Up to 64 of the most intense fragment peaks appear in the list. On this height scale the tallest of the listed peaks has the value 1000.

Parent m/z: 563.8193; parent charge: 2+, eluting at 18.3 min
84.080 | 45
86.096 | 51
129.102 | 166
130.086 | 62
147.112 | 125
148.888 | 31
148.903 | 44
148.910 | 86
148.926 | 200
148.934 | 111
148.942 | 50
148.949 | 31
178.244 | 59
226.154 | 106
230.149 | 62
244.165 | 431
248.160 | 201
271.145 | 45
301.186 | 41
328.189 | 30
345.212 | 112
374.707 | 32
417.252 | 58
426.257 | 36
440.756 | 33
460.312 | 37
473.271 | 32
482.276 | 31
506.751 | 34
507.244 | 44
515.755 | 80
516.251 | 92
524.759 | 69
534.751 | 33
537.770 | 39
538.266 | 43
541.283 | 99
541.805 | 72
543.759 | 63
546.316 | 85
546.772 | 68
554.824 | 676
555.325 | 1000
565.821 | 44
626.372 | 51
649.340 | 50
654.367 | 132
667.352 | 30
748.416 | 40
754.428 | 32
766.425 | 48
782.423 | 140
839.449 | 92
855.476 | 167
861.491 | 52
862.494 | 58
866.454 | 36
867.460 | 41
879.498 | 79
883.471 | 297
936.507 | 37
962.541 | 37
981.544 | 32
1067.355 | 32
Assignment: RQQQIQTPK
Assignment confidence: 99%
Alternative assignments: none in contention
Molecular formula: C47H83N17O15
Theoretical neutral mass: 1125.6255 Da
Backbone bonds with an ion: 5 of 8
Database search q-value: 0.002
Precursor neutral mass: 1125.624 Da
Termini: one end was not made by the enzyme
Explained peaks: 84.08 imm(K-NH3), 86.10 imm(L/I), 129.10 y(1)-H2O, 130.09 y(1)-NH3, 147.11 y(1), 226.15 y(2)-H2O, 244.17 y(2), 271.15 b(4)++, 328.19 y(3)-NH3, 345.21 y(3), 473.27 y(4), 541.28 b(4), 626.37 a(5), 654.37 b(5), 754.43 a(6), 782.42 b(6), 855.48 a(7), 883.47 b(7)

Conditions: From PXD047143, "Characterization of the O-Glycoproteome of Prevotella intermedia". Sample species: Prevotella intermedia ATCC 25611 = DSM 20706. Sample conditions: strain: ATCC 25611. Proteins were digested with trypsin. Instrument = Orbitrap Fusion Lumos.